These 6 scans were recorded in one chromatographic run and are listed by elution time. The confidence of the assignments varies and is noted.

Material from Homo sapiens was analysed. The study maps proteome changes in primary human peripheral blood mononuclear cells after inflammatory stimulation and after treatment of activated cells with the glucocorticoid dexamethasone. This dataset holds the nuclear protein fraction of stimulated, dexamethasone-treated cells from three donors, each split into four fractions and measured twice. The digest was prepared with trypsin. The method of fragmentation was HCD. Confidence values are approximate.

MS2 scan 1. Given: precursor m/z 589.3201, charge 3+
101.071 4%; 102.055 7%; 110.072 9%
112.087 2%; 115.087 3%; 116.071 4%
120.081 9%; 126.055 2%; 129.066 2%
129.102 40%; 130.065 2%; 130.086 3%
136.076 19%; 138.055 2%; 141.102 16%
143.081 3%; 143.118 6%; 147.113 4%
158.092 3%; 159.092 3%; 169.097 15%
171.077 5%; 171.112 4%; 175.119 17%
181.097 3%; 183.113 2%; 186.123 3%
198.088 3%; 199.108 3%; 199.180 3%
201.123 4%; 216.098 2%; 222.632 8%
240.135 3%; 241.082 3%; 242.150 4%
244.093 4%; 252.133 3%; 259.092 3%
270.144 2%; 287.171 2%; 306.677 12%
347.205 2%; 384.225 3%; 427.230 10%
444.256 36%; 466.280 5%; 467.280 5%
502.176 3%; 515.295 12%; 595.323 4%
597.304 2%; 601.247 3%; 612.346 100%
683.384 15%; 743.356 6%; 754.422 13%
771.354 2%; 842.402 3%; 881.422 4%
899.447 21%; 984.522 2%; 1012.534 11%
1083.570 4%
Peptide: KIN[Deamidated]QEEVGLAAPAPTAR, 0.60 / KINQ[Deamidated]EEVGLAAPAPTAR, 0.40
Localization is not certain.
Protein: Myeloid cell nuclear differentiation antigen (MNDA, P41218) | Protein's organism: Homo sapiens
What each peak is for the first candidate: y6 at 612.346 | y4 at 444.256 | b8 at 899.447 | y1 at 175.119 | int. AP-CO at 141.102 | y7 at 683.384 | int. AP at 169.097 | y8 at 754.422 | y5 at 515.295 | y6^2 at 306.677 | b9 at 1012.534 | y4-NH3 at 427.230 | y4^2 at 222.632 | imm E at 102.055 | int. GL-CO at 143.118 | b6 at 743.356 | int. GL at 171.112 | b10 at 1083.570 | int. GLA at 242.150 | int. N[Deamidated]Q at 244.093 | imm Q at 101.071 | y6-NH3 at 595.323 | int. PT at 199.108 | int. N[Deamidated]QEE at 502.176 | y1-NH3 at 158.092 | int. AA at 143.081 | int. EE at 259.092 | int. APT-H2O at 252.133 | int. AA-CO at 115.087 | int. EE-H2O at 241.082 | int. PT-H2O at 181.097 | int. AAP at 240.135 | int. APT at 270.144 | y3 at 347.205 | imm R-NH3 at 112.087 | int. N[Deamidated]Q-CO at 216.098

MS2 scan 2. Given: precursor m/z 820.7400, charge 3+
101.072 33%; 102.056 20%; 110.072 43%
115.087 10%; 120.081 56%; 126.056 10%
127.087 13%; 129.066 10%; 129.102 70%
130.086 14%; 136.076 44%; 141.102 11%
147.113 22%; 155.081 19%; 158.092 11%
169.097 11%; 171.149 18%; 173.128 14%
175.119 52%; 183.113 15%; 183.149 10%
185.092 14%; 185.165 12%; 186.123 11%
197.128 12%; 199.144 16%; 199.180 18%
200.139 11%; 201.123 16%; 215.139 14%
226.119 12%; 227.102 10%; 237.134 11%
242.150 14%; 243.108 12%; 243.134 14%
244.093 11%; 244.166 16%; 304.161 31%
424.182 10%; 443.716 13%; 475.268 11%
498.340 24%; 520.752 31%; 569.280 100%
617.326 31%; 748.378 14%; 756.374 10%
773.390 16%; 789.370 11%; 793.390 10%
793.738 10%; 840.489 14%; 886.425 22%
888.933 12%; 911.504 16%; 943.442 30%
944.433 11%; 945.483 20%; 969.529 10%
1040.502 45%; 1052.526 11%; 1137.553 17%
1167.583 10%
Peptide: QLLHLC[Carbamidomethyl]LQDGGSPPGPGDLAEER picked at isotope +1, 0.90
Formula: C104H167N31O36S | Monoisotopic mass: 2458.1911 Da | Cleavages seen: 9 of 22 | Protein: Signal-induced proliferation-associated protein 1 (SIPA1, Q96FS4) | Protein's organism: Homo sapiens
What each peak is: y11^2 at 569.280 | y1 at 175.119 | y10 at 1040.502 | imm H at 110.072 | a1 at 101.072 | y2 at 304.161 | y10^2 at 520.752 | y5 at 617.326 | y9 at 943.442 | y8 at 886.425 | imm E at 102.056 | int. PG at 155.081 | y11 at 1137.553 | b2 at 242.150 | int. SP at 185.092 | b6-NH3 at 748.378 | int. PG-CO at 127.087 | y8^2 at 443.716 | y7 at 789.370 | y1-NH3 at 158.092 | int. QD at 244.093 | b4-NH3 at 475.268 | int. PGPGD at 424.182

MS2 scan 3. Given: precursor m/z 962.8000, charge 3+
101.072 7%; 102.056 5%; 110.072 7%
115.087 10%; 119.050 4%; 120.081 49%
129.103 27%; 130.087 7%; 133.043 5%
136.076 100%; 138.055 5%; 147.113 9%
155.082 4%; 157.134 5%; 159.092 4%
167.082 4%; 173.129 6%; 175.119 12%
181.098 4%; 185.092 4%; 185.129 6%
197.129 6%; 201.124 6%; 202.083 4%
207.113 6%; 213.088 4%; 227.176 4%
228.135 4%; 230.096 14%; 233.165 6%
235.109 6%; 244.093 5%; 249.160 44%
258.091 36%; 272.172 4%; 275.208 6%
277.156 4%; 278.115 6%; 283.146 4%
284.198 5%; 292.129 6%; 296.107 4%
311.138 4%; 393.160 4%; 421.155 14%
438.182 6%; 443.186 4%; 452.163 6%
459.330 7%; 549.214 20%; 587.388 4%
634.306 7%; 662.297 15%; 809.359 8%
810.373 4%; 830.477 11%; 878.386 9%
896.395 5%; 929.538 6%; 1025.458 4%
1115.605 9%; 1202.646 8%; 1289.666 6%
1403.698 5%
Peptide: YIPC[Carbamidomethyl]YQLFSFYNSSGEVNEQALKK picked at isotope +1, 0.90
Formula: C132H193N31O40S | Monoisotopic mass: 2884.3742 Da | Cleavages seen: 11 of 23 | Protein: BRCA1-A complex subunit Abraxas 1 (ABRAXAS1, Q6UWZ7) | Protein's organism: Homo sapiens
What each peak is: imm Y at 136.076 | imm F at 120.081 | a2 at 249.160 | int. PC[Carbamidomethyl] at 258.091 | y1-H2O at 129.103 | int. PC[Carbamidomethyl]YQ at 549.214 | int. PC[Carbamidomethyl]YQL at 662.297 | int. PC[Carbamidomethyl]Y at 421.155 | int. PC[Carbamidomethyl]-CO at 230.096 | y7 at 830.477 | y1 at 147.113 | y10 at 1115.605 | y11 at 1202.646 | y1-NH3 at 130.087 | imm Q at 101.072 | y4 at 459.330 | int. AL at 185.129 | y2 at 275.208 | int. C[Carbamidomethyl]YQ at 452.163 | y8 at 929.538 | int. YQ at 292.129 | int. FS-CO at 207.113 | int. YN at 278.115 | int. FS at 235.109 | y12 at 1289.666 | y13 at 1403.698 | imm E at 102.056 | imm C(cam) at 133.043 | int. AL-CO at 157.134 | int. NE at 244.093 | int. NS at 202.083 | y5 at 587.388 | b2 at 277.156 | int. FY at 311.138 | int. NEQA at 443.186 | int. FY-CO at 283.146

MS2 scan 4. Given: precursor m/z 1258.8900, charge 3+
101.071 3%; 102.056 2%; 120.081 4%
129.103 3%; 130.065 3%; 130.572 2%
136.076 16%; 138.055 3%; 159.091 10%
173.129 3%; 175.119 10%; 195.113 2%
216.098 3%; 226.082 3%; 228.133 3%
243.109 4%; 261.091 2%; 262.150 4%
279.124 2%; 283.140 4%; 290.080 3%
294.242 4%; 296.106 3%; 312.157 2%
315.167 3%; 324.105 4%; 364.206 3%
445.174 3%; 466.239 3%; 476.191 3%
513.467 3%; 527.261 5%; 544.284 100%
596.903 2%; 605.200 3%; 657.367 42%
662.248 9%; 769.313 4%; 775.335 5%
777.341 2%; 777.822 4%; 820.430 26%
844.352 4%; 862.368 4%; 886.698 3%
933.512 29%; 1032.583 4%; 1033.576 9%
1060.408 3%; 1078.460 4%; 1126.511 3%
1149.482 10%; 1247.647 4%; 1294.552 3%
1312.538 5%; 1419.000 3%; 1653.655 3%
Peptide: [Acetyl]-QGMSHGELSSEAYNQVWEEC[Carbamidomethyl]YSQVLYLPGQSR, 0.60
What each peak is: y5 at 544.284 | y6 at 657.367 | y8 at 933.512 | y7 at 820.430 | imm Y at 136.076 | y1 at 175.119 | imm W at 159.091 | y5-NH3 at 527.261 | int. PGQ at 283.140 | int. NQ at 243.109 | y9 at 1032.583 | y2 at 262.150 | int. SQV at 315.167 | int. SQ at 216.098 | int. WEE at 445.174 | int. WEEC[Carbamidomethyl] at 605.200 | imm Q at 101.071 | int. QV at 228.133 | int. EC[Carbamidomethyl] at 290.080 | imm E at 102.056

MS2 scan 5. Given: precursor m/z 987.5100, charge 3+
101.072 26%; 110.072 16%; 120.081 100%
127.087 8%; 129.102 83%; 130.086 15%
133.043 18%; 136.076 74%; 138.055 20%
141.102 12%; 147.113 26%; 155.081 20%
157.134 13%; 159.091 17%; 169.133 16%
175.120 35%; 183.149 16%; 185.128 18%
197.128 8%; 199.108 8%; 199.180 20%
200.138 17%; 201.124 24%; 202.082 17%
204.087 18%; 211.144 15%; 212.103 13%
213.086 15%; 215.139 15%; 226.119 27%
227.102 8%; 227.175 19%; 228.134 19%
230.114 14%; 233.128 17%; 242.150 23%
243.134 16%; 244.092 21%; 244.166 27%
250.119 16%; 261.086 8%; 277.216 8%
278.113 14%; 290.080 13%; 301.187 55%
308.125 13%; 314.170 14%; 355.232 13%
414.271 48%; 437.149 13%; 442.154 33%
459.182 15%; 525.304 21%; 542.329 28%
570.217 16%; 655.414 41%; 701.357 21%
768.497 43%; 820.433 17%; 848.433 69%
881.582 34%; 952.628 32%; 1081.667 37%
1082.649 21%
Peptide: KLGLC[Carbamidomethyl]EFPDNDQ[Deamidated]FSNLEALLIQIGPK, 0.30 / KLGLC[Carbamidomethyl]EFPDN[Deamidated]DQFSNLEALLIQIGPK, 0.25 / KLGLC[Carbamidomethyl]EFPDNDQFSN[Deamidated]LEALLIQIGPK, 0.20 / KLGLC[Carbamidomethyl]EFPDNDQFSNLEALLIQIGPK picked at isotope +1, 0.10
Protein: DNA mismatch repair protein Msh2 (MSH2, P43246) | Protein's organism: Homo sapiens
What each peak is for the first candidate: imm F at 120.081 | y1-H2O at 129.102 | b7 at 848.433 | y3 at 301.187 | y4 at 414.271 | y7 at 768.497 | y6 at 655.414 | y10 at 1081.667 | y8 at 881.582 | int. PDND at 442.154 | y9 at 952.628 | y5 at 542.329 | y2 at 244.166 | imm Q at 101.072 | y1 at 147.113 | y5-NH3 at 525.304 | imm C(cam) at 133.043 | a7 at 820.433 | y1-NH3 at 130.086 | int. LEA at 314.170 | int. C[Carbamidomethyl]EF at 437.149 | int. LIQ at 355.232 | b3-H2O^2 at 141.102

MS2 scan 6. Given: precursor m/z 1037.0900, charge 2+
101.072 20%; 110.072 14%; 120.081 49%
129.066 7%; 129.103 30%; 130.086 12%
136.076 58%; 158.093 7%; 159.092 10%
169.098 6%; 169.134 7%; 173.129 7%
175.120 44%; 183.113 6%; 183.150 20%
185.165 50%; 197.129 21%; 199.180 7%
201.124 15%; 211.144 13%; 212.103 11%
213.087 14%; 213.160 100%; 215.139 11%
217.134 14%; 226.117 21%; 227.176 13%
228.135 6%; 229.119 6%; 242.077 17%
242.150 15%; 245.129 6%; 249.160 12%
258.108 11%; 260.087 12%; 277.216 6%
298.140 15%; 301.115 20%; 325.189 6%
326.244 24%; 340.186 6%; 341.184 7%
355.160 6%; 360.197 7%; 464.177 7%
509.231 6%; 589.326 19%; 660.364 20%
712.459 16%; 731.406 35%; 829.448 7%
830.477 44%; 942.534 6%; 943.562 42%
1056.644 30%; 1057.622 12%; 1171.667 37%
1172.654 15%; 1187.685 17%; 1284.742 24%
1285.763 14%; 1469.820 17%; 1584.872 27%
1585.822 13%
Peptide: VLIYN[Deamidated]GQLDIIVAAALTER, 0.80 / VLIYNGQLDIIVAAALTER picked at isotope +1, 0.10
The 1 Da shift has two readings: isotope or deamidation.
Protein: Probable serine carboxypeptidase CPVL (CPVL, Q9H3G5) | Protein's organism: Homo sapiens
What each peak is for the first candidate: b2 at 213.160 | imm Y at 136.076 | a2 at 185.165 | y8 at 830.477 | y1 at 175.120 | y9 at 943.562 | y11 at 1171.667 | y7 at 731.406 | y10 at 1056.644 | y15 at 1584.872 | b3 at 326.244 | y12 at 1284.742 | int. LT-H2O at 197.129 | y6 at 660.364 | int. N[Deamidated]GQ at 301.115 | imm Q at 101.072 | y5 at 589.326 | y14 at 1469.820 | int. QL at 242.150 | int. LD-CO at 201.124 | int. LI at 227.176 | int. LT at 215.139 | int. YN[Deamidated]GQ at 464.177 | int. LI-CO at 199.180 | y1-NH3 at 158.093 | int. LD at 229.119